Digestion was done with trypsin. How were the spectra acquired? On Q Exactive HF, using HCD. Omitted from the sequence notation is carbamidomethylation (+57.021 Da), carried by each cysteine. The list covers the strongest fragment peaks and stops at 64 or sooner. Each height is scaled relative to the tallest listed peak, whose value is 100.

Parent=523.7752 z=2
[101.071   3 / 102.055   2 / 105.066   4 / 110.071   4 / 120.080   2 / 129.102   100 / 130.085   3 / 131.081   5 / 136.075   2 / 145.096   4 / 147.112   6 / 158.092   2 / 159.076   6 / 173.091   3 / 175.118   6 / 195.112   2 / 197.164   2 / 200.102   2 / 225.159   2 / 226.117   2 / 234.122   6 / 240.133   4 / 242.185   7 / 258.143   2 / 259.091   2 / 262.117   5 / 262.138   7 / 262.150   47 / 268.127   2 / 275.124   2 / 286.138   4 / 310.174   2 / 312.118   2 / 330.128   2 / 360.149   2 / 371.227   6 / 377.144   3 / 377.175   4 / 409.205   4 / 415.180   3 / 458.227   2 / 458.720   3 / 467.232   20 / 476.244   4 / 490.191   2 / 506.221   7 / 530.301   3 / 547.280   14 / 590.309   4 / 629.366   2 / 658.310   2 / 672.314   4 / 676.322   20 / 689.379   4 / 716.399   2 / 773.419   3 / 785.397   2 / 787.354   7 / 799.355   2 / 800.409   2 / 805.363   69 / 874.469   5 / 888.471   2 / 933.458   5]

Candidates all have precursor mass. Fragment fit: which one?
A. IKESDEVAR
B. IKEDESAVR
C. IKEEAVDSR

Choice C (IKEEAVDSR). Matched b and y fragment ions: 7 for A, 7 for B and 12 for C.

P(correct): 99%
Peak labels: {"102.055": "imm E", "158.092": "y1-NH3", "175.118": "y1", "225.159": "b2-NH3", "240.133": "int(KE-H2O)", "242.185": "b2", "258.143": "int(KE)", "259.091": "int(EE)", "262.150": "y2", "286.138": "int(AVD)", "312.118": "int(EEA-H2O)", "330.128": "int(EEA)", "360.149": "y3-NH3", "371.227": "b3", "377.175": "y3", "415.180": "int(EAVD)", "458.720": "y8-NH3 2+", "467.232": "y8 2+", "476.244": "y4", "547.280": "y5", "658.310": "y6-H2O", "676.322": "y6", "785.397": "b7", "787.354": "y7-H2O", "805.363": "y7", "933.458": "y8"}